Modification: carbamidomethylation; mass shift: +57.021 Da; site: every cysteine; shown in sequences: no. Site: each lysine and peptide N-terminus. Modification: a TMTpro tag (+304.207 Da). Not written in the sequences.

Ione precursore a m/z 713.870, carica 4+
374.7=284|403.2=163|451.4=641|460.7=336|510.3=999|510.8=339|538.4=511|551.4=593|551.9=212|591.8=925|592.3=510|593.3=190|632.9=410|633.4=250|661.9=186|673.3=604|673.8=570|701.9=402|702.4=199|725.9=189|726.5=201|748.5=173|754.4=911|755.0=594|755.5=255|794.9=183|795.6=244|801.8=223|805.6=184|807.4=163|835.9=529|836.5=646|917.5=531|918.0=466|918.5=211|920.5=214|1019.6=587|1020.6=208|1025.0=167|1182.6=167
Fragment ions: 451.4 is y1 +K, 538.4 is y2 +S, 748.5 is y4 +PL, 374.7 is y4(2+), 805.6 is y5 +G, 403.2 is y5(2+), 551.4 is y8(2+) +PQA, 632.9 is y9(2+) +Y, 725.9 is y11(2+) +GE, 754.4 is y12(2+) +G, 835.9 is y13(2+) +Y, 917.5 is y14(2+) +Y, 807.4 is b5, 920.5 is b6 +L, 1019.6 is b7 +V, 1182.6 is b8 +Y, 701.9 is b10(2+) +YG, 794.9 is b12(2+) +GE, 1020.6 is b7 M+1
Proposed peptide: NSDADLVYYGGEYPQAGPLSK (0.99)
PTMs: only the fixed ones
Chemical formula: C116[13C]14H196N26[15N]4O41
Calculated monoisotopic mass: 2851.4525 Da
Taxon: Streptomyces formicae
Observed mass: 2851.451 Da
Stretches of unproven order: N1-D5, G11-E12, P14-A16, P18-L19

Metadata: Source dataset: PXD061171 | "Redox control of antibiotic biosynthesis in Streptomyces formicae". Organism: Streptomyces formicae. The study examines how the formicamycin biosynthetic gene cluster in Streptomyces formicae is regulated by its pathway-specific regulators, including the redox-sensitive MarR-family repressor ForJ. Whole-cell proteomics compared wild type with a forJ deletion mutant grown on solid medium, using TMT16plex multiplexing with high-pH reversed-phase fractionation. Sample details: material: whole-cell biomass; medium: SFM agar; time: 5 days growth. The proteins were cleaved with trypsin. Fragmentation: CID; instrument: Orbitrap Eclipse. MS2 resolution: low (0.5 m/z tolerance).